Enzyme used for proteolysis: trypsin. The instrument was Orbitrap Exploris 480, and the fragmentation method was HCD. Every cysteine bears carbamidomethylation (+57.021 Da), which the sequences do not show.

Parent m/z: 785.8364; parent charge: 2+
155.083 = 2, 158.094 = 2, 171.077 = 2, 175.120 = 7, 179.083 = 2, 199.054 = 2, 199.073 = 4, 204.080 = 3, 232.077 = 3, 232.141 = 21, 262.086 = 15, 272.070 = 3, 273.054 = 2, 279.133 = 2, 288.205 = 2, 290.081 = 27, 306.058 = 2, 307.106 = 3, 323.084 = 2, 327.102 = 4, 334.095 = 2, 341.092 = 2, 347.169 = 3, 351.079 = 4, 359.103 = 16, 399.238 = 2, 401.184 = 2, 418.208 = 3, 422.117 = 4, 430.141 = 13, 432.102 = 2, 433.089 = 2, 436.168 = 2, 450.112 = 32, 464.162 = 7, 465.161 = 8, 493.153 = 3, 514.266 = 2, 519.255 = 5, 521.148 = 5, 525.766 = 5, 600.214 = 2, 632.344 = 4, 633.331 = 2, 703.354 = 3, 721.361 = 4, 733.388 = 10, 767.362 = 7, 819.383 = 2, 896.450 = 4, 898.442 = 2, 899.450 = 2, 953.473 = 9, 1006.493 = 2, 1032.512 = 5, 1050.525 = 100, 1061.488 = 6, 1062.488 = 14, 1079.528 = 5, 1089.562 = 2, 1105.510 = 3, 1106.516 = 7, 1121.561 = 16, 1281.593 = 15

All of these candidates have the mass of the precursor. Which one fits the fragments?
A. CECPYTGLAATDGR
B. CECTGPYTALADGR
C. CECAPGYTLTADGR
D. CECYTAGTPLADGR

C, namely CECAPGYTLTADGR.

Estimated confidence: 99%
Assigned peaks: 155.08 (int(PG)), 158.09 (y1-NH3), 175.12 (y1), 204.08 (int(CA-CO)), 232.08 (int(CA)), 232.14 (y2), 262.09 (a2), 272.07 (b2-H2O), 290.08 (b2), 347.17 (y3), 401.18 (y4-NH3), 418.21 (y4), 422.12 (a3), 432.10 (b3-H2O), 450.11 (b3), 493.15 (a4), 519.26 (y5), 521.15 (b4), 525.77 (y10^2), 632.34 (y6), 633.33 (int(PGYTLT)), 733.39 (y7), 896.45 (y8), 953.47 (y9), 1032.51 (y10-H2O), 1050.53 (y10), 1121.56 (y11), 1281.59 (y12)